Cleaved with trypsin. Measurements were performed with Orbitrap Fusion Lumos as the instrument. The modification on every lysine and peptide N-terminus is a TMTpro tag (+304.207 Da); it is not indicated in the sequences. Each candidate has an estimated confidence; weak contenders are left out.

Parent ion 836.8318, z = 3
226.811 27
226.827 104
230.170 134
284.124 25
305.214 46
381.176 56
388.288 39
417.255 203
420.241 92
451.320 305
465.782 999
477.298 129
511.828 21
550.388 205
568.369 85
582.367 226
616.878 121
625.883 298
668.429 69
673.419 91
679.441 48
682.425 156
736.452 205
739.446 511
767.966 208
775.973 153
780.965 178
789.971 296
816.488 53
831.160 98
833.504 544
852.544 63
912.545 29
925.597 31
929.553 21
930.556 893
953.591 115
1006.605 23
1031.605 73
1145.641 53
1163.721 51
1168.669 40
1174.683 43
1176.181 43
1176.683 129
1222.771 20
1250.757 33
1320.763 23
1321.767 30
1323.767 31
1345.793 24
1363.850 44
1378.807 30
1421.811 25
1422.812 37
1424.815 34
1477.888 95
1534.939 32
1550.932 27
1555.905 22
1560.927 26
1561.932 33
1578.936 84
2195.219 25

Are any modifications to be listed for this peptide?
No modification to report.

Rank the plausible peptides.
{"DKTPLSLNTPPGEVK": 0.99}

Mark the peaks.
y1 +K	451.32
y2 +V	550.39
y4 +GE	736.45
y5 +P	833.50
y5²⁺	417.26
y6 +P	930.56
y6²⁺	465.78
y7 +T	1031.61
y8 +N	1145.64
y12	1555.91
b1 +D	420.24
b2 +K	852.54
b3 +T	953.59
b3²⁺	477.30
b5 +PL	1163.72
b5²⁺	582.37
b6 +S	1250.76
b6²⁺	625.88
b7 +L	1363.85
b7²⁺	682.43
b8 +N	1477.89
b8²⁺	739.45
b9 +T	1578.94
b9²⁺	789.97
y6-H2O	912.55
b6-H2O²⁺	616.88
b7-H2O²⁺	673.42
b9-H2O	1560.93
b9-H2O²⁺	780.97
a3	925.60
a6	1222.77
a9	1550.93
parent-NH3³⁺	831.16
internal-PGE	284.12
internal-PPGE	381.18
whole tag	305.21
b9-H2O 13C	1561.93

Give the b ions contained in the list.
b1, b2, b3, b5, b6, b7, b8 and b9.